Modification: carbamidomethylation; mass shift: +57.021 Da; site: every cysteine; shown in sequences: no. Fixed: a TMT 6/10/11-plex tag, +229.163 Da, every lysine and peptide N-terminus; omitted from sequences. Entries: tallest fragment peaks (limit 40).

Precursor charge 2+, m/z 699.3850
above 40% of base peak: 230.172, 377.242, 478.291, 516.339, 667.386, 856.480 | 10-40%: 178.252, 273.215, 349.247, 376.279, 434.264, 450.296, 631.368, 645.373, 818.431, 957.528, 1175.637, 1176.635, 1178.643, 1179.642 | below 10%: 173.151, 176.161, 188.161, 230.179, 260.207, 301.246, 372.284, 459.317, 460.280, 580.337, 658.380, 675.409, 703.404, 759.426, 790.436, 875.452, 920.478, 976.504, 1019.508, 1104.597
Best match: FTPQDGM(ox)K (99%)
Modified residues: oxidation on M7
Elemental formula: C56[13C]8H102N12[15N]2O18S
Precursor mass error: +9.2 ppm
Explained intensity: 76%
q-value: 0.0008
Protein: Exodeoxyribonuclease 7 large subunit (xseA, Q24V00)
Position in protein: 73-80
Neutral mass: 1396.755 Da
Matched peaks: y1 +K 376.279; y3 +GM(ox) 580.337; y6 +PQD 920.478; b1 +F 377.242; b2 +T 478.291; b4 +PQ 703.404; b5 +D 818.431; b6 +G 875.452; y2-64 459.317; y3-64 516.339; y4-64 631.368; y5-64 759.426; y6-64 856.480; y7-64 957.528; b2-18 460.280; a1 349.247; a2 450.296; a4 675.409; a5 790.436; precursor-64^2 667.386; tag ion 230.172

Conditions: The sample was taken from Desulfitobacterium hafniense DCB-2. Sample details: strain: DCB-2; material: cells; extract: OFF-Gel peptide fraction; fraction: 06. Digested with trypsin. Fragment spectra were generated by HCD and measured on Orbitrap Fusion Lumos.